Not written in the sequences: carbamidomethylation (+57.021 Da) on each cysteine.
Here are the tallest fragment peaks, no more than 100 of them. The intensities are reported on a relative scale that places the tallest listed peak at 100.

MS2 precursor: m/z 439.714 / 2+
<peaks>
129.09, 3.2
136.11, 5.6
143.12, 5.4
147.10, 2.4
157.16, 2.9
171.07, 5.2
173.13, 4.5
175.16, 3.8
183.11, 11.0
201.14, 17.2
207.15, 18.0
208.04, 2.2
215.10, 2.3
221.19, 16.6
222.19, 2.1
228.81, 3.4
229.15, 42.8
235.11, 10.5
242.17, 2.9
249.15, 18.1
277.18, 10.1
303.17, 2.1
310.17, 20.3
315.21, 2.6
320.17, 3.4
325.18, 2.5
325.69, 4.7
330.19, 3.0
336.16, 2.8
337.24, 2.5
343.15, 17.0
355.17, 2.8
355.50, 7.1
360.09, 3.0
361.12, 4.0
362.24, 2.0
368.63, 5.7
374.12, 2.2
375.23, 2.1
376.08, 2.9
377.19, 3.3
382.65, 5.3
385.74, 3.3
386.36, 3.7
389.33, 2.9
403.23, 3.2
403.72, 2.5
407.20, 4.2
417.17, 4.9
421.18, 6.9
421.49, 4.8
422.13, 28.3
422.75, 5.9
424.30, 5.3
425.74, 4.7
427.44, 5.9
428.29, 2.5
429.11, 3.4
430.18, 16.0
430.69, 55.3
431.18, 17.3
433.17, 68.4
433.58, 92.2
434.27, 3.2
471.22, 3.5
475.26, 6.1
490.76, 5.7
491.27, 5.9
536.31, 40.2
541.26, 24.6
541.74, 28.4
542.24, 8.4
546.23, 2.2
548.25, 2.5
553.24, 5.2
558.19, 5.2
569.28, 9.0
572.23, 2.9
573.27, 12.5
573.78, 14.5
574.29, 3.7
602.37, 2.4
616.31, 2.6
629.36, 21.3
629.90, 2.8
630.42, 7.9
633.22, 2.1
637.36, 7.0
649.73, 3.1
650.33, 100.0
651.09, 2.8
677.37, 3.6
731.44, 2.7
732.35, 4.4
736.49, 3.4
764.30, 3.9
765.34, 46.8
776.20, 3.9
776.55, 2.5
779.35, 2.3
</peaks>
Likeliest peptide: IDNPEYK
Confidence: 95%
Elemental formula: C39H59N9O14 | Bond coverage: 5 of 6 | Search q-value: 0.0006 | Protein: Calnexin (AB1Y20_007633, A0AB34IVY3) | Species: Prymnesium parvum | Measured neutral mass: 877.413 Da | Residues whose order the peaks leave open: P4-E5
Peak labels:
- y5, 650.33
- precursor-H2O²⁺, 430.69
- y6, 765.34
- b2, 229.15
- y4, 536.31
- b4-H2O or y3-NH3, 422.13
- a5, 541.26
- y2, 310.17
- a2, 201.14
- b3, 343.15
- b5, 569.28
- y3-H2O, 421.18
- immonium Y, 136.11
- b6, 732.35
- y1-H2O, 129.09
- a3, 315.21
- b3-H2O, 325.18
- y1, 147.10

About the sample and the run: Sampled organism(s): Prymnesium parvum. Sample conditions: strain: 12B1; material: lyophilized cell pellet; extract: tryptic peptides (urea/SDS lysate). Proteolysis was carried out with trypsin. Run on Orbitrap Fusion, fragmented with CID. Fragment tolerance: 0.5 m/z.